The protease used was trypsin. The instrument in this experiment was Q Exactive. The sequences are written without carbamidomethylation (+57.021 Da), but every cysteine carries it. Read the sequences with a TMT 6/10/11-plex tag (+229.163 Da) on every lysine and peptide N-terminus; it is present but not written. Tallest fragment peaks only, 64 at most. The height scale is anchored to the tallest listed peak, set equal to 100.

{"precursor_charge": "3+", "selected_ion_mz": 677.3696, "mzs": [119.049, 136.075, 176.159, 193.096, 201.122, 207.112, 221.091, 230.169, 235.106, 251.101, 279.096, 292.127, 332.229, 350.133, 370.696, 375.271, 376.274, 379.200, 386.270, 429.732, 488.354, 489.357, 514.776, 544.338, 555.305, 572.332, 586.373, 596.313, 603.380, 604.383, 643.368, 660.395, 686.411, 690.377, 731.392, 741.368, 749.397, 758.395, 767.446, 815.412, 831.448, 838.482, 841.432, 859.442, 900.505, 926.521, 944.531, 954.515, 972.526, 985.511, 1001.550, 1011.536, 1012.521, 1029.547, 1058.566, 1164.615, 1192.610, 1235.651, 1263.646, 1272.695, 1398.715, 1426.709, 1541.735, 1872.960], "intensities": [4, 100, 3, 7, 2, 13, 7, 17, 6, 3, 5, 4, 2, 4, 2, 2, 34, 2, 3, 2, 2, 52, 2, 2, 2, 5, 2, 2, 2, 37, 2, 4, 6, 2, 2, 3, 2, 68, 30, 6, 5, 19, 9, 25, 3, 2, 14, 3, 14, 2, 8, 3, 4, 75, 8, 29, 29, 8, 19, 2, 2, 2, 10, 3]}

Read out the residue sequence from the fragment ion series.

The 3+ precursor ion, m/z 677.3696, has neutral mass 2029.087 Da.

y series (read from the C-terminus; start 19.018, water plus a proton):
y1 376.274: +357.256 = K(+229.16)
y2 489.357: +113.083 = L/I
y3 604.383: +115.026 = D
y4 767.446: +163.063 = Y
y5 838.482: +71.036 = A
y6 1001.550: +163.068 = Y
y7 1058.566: +57.016 = G
y9 1272.695: +214.129 = tentatively L/I + T, order unknown
Spacing between the final y ion and MH+: 757.40 = an unassigned stretch

The b-ion series, read from the N-terminus, with a start of 1.007 (one proton):
b1 386.270: +385.263 = R with the terminal +229.16
b ion 572.332: +186.062 = tentatively W, or A + D, or E + G, order unknown
b ion 643.368: +71.036 = A
b ion 758.395: +115.027 = D
b ion 859.442: +101.047 = T
b ion 972.526: +113.084 = L/I
b ion 1029.547: +57.021 = G
b ion 1192.610: +163.063 = Y
b ion 1263.646: +71.036 = A
b ion 1426.709: +163.063 = Y
b ion 1541.735: +115.026 = D
The last b ion falls 470.35 short of MH+ minus water, which corresponds to tentatively K(+229.16) + L/I, order unknown

These steps get as far as R<186.062>ADTLGYAYDLK, leaving the gaps open. Mass does not tell L from I, so L stands for either.

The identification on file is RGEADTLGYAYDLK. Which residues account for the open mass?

The gap of 186.062 is GE, calculated 186.064.
Whole peptide: calculated 2029.089 Da, measured 2029.087.

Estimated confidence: very high
Labelled peaks: 376.274 = y1, 489.357 = y2, 604.383 = y3, 767.446 = y4, 838.482 = y5, 1001.550 = y6, 1058.566 = y7, 1272.695 = y9, 386.270 = b1, 572.332 = b3, 643.368 = b4, 758.395 = b5, 859.442 = b6, 972.526 = b7, 1029.547 = b8, 1192.610 = b9, 1263.646 = b10, 1426.709 = b11, 1541.735 = b12, 586.373 = y3-H2O, 555.305 = b3-NH3, 741.368 = b5-NH3, 370.696 = b5-H2O++, 841.432 = b6-H2O, 954.515 = b7-H2O, 1011.536 = b8-H2O, 1012.521 = b8-NH3, 544.338 = a3, 831.448 = a6, 944.531 = a7, 1164.615 = a9, 1235.651 = a10, 1398.715 = a11, 193.096 = internal-GY-CO, 207.112 = internal-YA-CO, 221.091 = internal-GY, 235.106 = internal-YA, 251.101 = internal-YD-CO, 279.096 = internal-YD, 292.127 = internal-GYA, 350.133 = internal-AYD, 136.075 = Y immonium, 230.169 = whole tag